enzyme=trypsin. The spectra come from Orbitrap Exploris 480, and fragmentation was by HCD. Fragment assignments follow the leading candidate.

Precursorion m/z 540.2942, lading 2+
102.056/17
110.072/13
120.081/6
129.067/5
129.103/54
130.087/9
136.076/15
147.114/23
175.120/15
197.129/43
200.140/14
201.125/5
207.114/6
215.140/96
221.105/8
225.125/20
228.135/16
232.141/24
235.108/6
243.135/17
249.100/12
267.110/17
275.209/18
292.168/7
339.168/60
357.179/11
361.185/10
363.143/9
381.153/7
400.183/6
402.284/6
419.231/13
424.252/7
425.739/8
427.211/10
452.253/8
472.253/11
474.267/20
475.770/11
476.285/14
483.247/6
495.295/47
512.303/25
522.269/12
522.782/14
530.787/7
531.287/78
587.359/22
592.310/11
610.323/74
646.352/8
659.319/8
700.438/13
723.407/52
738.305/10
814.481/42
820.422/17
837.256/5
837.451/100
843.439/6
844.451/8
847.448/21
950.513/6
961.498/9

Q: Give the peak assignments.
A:
mz,ion
837.451,y7
215.140,a2
531.287,precursor-H2O^2
610.323,y5
339.168,b3-H2O
129.103,y1-H2O
723.407,y6
495.295,y4
147.114,y1
225.125,b2-H2O
275.209,y2
820.422,y7-NH3
243.135,b2
102.056,a1
228.135,internal LN
136.076,imm. Y
200.140,internal LN-CO
419.231,y7^2
592.310,y5-H2O
475.770,y8^2
357.179,b3
130.087,y1-NH3
452.253,b4-H2O
292.168,internal YK
400.183,internal NLDG

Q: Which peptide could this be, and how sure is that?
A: ELNLDGYKK
Certainty: 99%
Alternatives: none

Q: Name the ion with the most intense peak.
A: m/z 837.451 = y7; the last 7 residues (NLDGYKK), charge 1+.

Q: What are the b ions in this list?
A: b2 and b3.

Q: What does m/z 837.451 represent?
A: m/z 837.451 is identified as y7, representing the last 7 residues (NLDGYKK), charge 1+.